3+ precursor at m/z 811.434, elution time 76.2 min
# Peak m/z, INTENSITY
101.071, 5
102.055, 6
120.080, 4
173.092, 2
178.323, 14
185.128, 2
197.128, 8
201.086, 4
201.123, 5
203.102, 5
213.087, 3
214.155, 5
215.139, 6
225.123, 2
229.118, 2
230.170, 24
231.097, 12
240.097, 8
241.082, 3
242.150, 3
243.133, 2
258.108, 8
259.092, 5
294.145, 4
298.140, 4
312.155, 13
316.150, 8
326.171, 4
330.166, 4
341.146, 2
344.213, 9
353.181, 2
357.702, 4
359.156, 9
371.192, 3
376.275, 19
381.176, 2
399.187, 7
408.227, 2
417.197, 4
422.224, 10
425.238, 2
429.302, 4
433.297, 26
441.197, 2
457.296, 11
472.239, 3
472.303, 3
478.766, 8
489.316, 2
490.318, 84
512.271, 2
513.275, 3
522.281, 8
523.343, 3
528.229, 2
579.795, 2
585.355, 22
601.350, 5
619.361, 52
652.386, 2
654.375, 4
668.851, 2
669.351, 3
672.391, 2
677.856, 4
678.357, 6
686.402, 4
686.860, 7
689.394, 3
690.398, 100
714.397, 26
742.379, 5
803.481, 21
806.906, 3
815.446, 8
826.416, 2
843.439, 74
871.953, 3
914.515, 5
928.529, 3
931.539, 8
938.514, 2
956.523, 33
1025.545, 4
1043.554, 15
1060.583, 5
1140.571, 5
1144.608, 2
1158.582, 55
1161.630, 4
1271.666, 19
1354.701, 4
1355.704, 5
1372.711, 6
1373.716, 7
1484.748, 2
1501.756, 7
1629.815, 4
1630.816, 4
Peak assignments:
101.071 imm. Q
102.055 imm. E
173.092 internal AE-CO
185.128 internal IA
197.128 internal LT-H2O
201.086 internal AE
201.123 internal IS
203.102 internal TE-CO
213.087 internal TE-H2O
214.155 internal LQ-CO
215.139 internal LT
225.123 internal EI-H2O
229.118 internal DL
230.170 whole tag
231.097 internal TE
241.082 internal Q[Deamidated]E-H2O
242.150 internal LQ
243.133 internal EI
258.108 internal QQ[Deamidated]
259.092 internal Q[Deamidated]E
298.140 internal ISD-H2O
312.155 internal EIS-H2O
316.150 internal ISD
330.166 internal EIS
341.146 internal TEQ-H2O
344.213 b(1)
359.156 internal TEQ
371.192 internal LQQ[Deamidated]
376.275 y(1)
417.197 internal SDLT
429.302 a(2)
433.297 y(2)
457.296 b(2)
472.239 internal LTEQ
490.318 y(3)
522.281 y(8)-NH3²⁺
585.355 b(3)
601.350 y(4)-H2O
619.361 y(4)
672.391 y(5)-H2O
686.402 a(4)
686.860 y(11)-NH3²⁺
690.398 y(5)
714.397 b(4)
803.481 y(6)
815.446 a(5)
826.416 b(5)-NH3
843.439 b(5)
914.515 y(7)-NH3
928.529 a(6)
931.539 y(7)
938.514 b(6)-H2O
956.523 b(6)
1025.545 b(7)-H2O
1043.554 b(7)
1060.583 y(8)
1140.571 b(8)-H2O
1144.608 y(9)-NH3
1158.582 b(8)
1161.630 y(9)
1271.666 b(9)
1354.701 b(10)-H2O
1355.704 b(10)-H2O isotope
1372.711 b(10)
1373.716 b(10) isotope
1501.756 b(11)
1629.815 b(12)
1630.816 b(12) isotope
Leading candidate: [TMT6plex]-NLQQ[Deamidated]EISDLTEQIAEGGK[TMT6plex]
Confidence: almost certain, 98%
Calculated mass: 2431.2848 Da
Bonds covered: 17 of 17
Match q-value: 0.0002
Order taken from the database: none

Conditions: The sample under study is from Mus musculus. Recorded for this sample: strain: C57BL/6J; material: quadriceps muscle; extract: TiO2 phosphopeptide enrichment (acetyl-lysine flow-through); sex: female; mixed groups: young, aged, aged + Corylin, pooled reference. The proteins had been digested by trypsin. The data come from Orbitrap Fusion Lumos.